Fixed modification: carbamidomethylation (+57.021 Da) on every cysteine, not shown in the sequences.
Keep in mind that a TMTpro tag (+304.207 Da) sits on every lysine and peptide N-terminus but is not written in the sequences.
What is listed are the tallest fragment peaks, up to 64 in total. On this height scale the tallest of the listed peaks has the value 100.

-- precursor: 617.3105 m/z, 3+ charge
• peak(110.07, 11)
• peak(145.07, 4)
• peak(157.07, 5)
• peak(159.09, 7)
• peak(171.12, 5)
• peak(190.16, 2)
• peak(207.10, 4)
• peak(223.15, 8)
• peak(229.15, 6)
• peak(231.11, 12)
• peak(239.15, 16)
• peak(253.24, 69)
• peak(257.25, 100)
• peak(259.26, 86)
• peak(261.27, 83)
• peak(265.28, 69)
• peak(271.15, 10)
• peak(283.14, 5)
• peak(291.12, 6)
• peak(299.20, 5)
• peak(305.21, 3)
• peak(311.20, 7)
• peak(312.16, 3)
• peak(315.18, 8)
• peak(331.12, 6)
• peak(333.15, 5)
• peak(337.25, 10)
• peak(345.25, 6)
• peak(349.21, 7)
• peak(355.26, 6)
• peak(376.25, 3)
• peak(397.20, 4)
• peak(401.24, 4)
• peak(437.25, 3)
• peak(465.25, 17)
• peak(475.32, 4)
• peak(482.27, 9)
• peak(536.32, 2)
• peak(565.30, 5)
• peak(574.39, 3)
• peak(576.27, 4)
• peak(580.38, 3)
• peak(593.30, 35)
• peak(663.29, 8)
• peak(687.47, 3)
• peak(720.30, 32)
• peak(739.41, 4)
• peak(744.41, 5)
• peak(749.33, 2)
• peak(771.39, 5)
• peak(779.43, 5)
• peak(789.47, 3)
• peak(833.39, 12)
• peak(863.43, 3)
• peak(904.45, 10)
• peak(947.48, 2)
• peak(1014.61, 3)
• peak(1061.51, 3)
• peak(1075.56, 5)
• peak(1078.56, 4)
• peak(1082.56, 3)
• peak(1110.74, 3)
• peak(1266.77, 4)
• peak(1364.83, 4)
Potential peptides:
1. CQPVDLLGAQECR [almost certain]
Mods: only the fixed ones | Theoretical neutral mass: 1848.9147 Da | Mass error: -2.7 ppm | Matched intensity: 17% | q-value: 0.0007
Ions assigned:
• peak(110.07, 11) unknown
• peak(145.07, 4) unknown
• peak(157.07, 5) unknown
• peak(159.09, 7) unknown
• peak(171.12, 5) unknown
• peak(190.16, 2) unknown
• peak(207.10, 4) unknown
• peak(223.15, 8) unknown
• peak(229.15, 6) unknown
• peak(231.11, 12) unknown
• peak(239.15, 16) unknown
• peak(253.24, 69) unknown
• peak(257.25, 100) unknown
• peak(259.26, 86) unknown
• peak(261.27, 83) unknown
• peak(265.28, 69) unknown
• peak(271.15, 10) unknown
• peak(283.14, 5) unknown
• peak(291.12, 6) unknown
• peak(299.20, 5) unknown
• peak(305.21, 3) cleaved tag
• peak(311.20, 7) unknown
• peak(312.16, 3) unknown
• peak(315.18, 8) unknown
• peak(331.12, 6) unknown
• peak(333.15, 5) unknown
• peak(337.25, 10) unknown
• peak(345.25, 6) unknown
• peak(349.21, 7) unknown
• peak(355.26, 6) unknown
• peak(376.25, 3) unknown
• peak(397.20, 4) unknown
• peak(401.24, 4) unknown
• peak(437.25, 3) a1
• peak(465.25, 17) b1
• peak(475.32, 4) unknown
• peak(482.27, 9) unknown
• peak(536.32, 2) unknown
• peak(565.30, 5) a2
• peak(574.39, 3) unknown
• peak(576.27, 4) b2-NH3
• peak(580.38, 3) unknown
• peak(593.30, 35) b2
• peak(663.29, 8) y5
• peak(687.47, 3) unknown
• peak(720.30, 32) y6
• peak(739.41, 4) unknown
• peak(744.41, 5) unknown
• peak(749.33, 2) unknown
• peak(771.39, 5) unknown
• peak(779.43, 5) unknown
• peak(789.47, 3) unknown
• peak(833.39, 12) y7
• peak(863.43, 3) unknown
• peak(904.45, 10) b5
• peak(947.48, 2) unknown
• peak(1014.61, 3) unknown
• peak(1061.51, 3) y9
• peak(1075.56, 5) unknown
• peak(1078.56, 4) unknown
• peak(1082.56, 3) unknown
• peak(1110.74, 3) unknown
• peak(1266.77, 4) unknown
• peak(1364.83, 4) unknown

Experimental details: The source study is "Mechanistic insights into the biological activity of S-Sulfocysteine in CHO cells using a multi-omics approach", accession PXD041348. Species: Cricetulus griseus. Sample details: run type: fraction series; strain: CHO-K1 GS; material: cells; extract: tryptic peptides, high pH reversed-phase fraction; fraction: fraction 2. Protease for the digest: trypsin. Instrument: timsTOF Pro.